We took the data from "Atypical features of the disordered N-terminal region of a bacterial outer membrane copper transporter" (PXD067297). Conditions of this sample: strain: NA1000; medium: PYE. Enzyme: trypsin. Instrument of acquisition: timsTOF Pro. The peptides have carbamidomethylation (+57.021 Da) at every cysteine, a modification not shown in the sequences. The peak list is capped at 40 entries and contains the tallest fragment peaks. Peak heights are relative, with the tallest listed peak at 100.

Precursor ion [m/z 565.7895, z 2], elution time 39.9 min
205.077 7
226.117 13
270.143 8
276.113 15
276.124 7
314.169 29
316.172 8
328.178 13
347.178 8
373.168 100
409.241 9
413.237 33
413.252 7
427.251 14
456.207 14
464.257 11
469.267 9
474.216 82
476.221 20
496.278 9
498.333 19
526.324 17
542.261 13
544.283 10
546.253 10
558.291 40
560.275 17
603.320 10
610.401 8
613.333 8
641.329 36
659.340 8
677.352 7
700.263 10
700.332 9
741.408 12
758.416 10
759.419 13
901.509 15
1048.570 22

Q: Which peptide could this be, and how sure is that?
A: VVDVLMTPAGE, 0.99

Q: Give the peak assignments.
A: 205.077 (y2), 226.117 (internal PAG), 270.143 (internal TPA), 276.113 (y3), 314.169 (b3), 373.168 (y4), 413.237 (b4), 427.251 (internal VDVL), 456.207 (y5-H2O), 474.216 (y5), 526.324 (b5), 700.332 (y7-H2O), 758.416 (b7)

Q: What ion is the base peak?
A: Assignment for m/z 373.168: y4, i.e. the last 4 residues (PAGE), charge 1+.

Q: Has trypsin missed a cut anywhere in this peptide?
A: None were missed.